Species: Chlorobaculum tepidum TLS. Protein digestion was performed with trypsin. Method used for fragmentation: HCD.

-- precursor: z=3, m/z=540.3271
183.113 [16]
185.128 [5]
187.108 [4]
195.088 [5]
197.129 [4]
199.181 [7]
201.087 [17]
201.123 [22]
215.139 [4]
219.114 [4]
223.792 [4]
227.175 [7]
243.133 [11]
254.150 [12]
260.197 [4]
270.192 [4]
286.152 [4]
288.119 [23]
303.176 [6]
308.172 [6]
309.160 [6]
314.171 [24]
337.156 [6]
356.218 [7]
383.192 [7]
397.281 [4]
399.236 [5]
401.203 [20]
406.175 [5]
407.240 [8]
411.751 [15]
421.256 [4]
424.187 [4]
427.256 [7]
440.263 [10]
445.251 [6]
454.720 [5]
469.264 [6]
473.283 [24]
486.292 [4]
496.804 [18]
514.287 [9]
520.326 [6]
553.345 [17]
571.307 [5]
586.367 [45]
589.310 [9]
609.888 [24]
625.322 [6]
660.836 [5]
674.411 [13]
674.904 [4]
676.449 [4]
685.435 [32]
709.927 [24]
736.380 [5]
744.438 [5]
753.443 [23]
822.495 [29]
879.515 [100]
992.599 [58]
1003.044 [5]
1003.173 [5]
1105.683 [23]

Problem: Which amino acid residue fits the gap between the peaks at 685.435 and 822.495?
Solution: A gap of 137.060 fits histidine (H), residue mass 137.059.

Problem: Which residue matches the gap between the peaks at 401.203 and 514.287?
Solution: A difference of 113.084 is observed; it matches leucine or isoleucine (L/I), residue mass 113.084.

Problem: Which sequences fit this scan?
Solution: LSAELLLGHVLGLQR - 99%

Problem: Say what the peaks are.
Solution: y2 (303.176) | y4 (473.283) | y5 (586.367) | y6 (685.435) | y7 (822.495) | y7²⁺ (411.751) | y8 (879.515) | y8²⁺ (440.263) | y9 (992.599) | y9²⁺ (496.804) | y10 (1105.683) | y10²⁺ (553.345) | y11²⁺ (609.888) | y12²⁺ (674.411) | y13²⁺ (709.927) | y14²⁺ (753.443) | b2 (201.123) | b4 (401.203) | b5 (514.287) | y2-NH3 (286.152) | y3-NH3 (399.236) | y14-H2O²⁺ (744.438) | b2-H2O (183.113) | b3-H2O (254.150) | b4-H2O (383.192) | a5 (486.292) | internal GH (195.088) | internal LL-CO (199.181) | internal AE (201.087) | internal EL-CO (215.139) | internal LL (227.175) | internal EL (243.133) | internal SAE (288.119) | internal LGH (308.172) | internal AEL (314.171) | internal ELL (356.218) | internal LLLG (397.281) | internal LGHV (407.240) | internal LLGH (421.256) | internal AELL (427.256)

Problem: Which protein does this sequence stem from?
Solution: Release factor glutamine methyltransferase (prmC, Q8KCD5), residues 30 to 44.